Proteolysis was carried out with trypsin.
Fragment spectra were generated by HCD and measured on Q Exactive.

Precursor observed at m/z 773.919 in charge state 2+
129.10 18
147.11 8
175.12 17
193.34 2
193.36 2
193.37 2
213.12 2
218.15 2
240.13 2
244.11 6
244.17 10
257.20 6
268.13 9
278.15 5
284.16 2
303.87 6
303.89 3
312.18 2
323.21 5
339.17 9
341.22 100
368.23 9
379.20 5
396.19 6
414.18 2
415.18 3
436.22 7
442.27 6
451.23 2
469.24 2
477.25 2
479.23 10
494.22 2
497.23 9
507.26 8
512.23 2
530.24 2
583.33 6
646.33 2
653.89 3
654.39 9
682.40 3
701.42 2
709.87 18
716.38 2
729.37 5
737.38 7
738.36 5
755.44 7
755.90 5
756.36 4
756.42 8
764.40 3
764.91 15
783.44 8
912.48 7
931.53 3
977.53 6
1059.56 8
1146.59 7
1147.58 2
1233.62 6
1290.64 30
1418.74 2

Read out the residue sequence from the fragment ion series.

The precursor is at m/z 773.919, its charge is 2+, and its neutral mass is 1545.823 Da.

y series, C-terminal residue first, counted from water plus a proton (19.018):
y1 175.12: +156.10 = R
y2 312.18: +137.06 = H
y(n) 583.33: +271.15 = an unassigned stretch
y(n) 682.40: +99.07 = V
y(n) 783.44: +101.04 = T
y(n) 912.48: +129.04 = perhaps E
y(n) 1059.56: +147.08 = F
y(n) 1146.59: +87.03 = S
y(n) 1233.62: +87.03 = S
y(n) 1290.64: +57.02 = G
y(n) 1418.74: +128.10 = K
Going from the last y ion to the whole peptide (MH+): 128.09 = K

b ladder, starting at 1.007 for a proton, read from the N-terminus:
b2 257.20: +256.19 = perhaps K + K
b(n) 764.40: +507.20 = an unassigned stretch

These singly charged ions give only part of the sequence: KKGSSF<gap 129.04>TV<gap 271.15>HR.

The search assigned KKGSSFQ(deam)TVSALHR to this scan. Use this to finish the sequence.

The gap of 129.04 is Q(deam), calculated 129.043.
The gap of 271.15 is SAL, calculated 271.153.
Peptide mass: 1545.826 Da (calculated).

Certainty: 0.99
Peak assignments: {"1290.64": "y12", "709.87": "y13²⁺", "175.12": "y1", "764.91": "parent-H2O²⁺", "783.44": "y7", "1059.56": "y9", "912.48": "y8", "1146.59": "y10", "257.20": "b2", "583.33": "y5", "1233.62": "y11", "682.40": "y6", "764.40": "b7", "1418.74": "y13", "312.18": "y2"}